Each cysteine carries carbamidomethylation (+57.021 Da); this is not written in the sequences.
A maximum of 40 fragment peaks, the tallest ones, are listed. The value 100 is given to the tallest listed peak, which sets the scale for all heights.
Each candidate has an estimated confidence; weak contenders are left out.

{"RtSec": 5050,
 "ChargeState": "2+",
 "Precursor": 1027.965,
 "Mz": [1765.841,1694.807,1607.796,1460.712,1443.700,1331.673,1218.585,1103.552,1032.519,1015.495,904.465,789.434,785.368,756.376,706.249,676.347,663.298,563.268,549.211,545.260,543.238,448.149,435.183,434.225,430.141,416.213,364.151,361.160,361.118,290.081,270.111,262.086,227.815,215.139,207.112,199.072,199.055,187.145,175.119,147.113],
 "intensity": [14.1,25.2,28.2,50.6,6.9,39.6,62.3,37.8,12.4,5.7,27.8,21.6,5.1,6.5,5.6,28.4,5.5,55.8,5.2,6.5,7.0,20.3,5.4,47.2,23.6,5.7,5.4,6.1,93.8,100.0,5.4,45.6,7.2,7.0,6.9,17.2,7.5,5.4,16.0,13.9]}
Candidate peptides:
- CEASFELDAQDLIEGTEK (very strong)
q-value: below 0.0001
Ion assignments:
290.081  b2+
361.118  b3+
1218.585  y11+
563.268  y5+
1460.712  y13+
434.225  y4+
262.086  a2+
1331.673  y12+
1103.552  y10+
676.347  y6+
1607.796  y14+
904.465  y8+
1694.807  y15+
430.141  b4-H2O+
789.434  y7+
448.149  b4+
1765.841  y16+
147.113  y1+
1032.519  y9+
1443.700  y13-NH3+
545.260  y5-H2O+
1015.495  y9-NH3+
416.213  y4-H2O+
706.249  b6-H2O+
364.151  int(SFE)

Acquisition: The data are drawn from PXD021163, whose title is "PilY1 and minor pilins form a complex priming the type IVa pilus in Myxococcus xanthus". The sample analysed here came from Myxococcus xanthus DK 1622. The sample: strain: DK1622 derivative. The peptides result from digestion with trypsin. The mass spectrometer used for acquisition was Q Exactive.